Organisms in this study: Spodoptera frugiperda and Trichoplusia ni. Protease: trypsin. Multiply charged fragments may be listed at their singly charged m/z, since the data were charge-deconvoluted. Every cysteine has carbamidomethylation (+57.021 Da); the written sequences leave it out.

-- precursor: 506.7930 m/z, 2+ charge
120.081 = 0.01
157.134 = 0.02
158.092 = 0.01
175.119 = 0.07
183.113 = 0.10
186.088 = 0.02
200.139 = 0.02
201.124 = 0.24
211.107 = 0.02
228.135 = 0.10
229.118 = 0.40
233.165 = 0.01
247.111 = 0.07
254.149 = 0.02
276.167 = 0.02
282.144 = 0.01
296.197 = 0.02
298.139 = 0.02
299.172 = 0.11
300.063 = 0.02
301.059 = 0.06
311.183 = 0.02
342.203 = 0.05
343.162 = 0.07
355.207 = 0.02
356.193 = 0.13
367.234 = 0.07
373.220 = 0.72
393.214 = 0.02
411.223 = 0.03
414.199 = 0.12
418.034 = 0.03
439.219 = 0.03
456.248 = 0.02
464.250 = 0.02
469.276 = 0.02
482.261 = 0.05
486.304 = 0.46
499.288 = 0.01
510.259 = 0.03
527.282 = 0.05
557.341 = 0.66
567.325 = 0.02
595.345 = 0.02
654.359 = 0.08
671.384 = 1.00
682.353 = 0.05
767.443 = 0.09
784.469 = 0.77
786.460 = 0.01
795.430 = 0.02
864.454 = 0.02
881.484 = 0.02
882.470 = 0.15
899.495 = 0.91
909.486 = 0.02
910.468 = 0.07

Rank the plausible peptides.
IDLNALPTR - almost certain

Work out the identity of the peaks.
ion	m/z
y1-NH3	158.092
y1	175.119
internal-NA	186.088
internal-LN-CO	200.139
a2	201.124
b2-H2O	211.107
internal-LN	228.135
b2	229.118
y2	276.167
internal-LNA	299.172
b3	342.203
internal-DLN	343.162
y3-H2O	355.207
y3-NH3	356.193
y3	373.220
internal-DLNA	414.199
b4-NH3	439.219
b4	456.248
y4-NH3	469.276
y4	486.304
a5	499.288
b5-NH3	510.259
b5	527.282
y5	557.341
y6-NH3	654.359
y6	671.384
y7-NH3	767.443
y7	784.469
y8-H2O	881.484
y8-NH3	882.470
y8	899.495

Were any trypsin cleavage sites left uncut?
None present.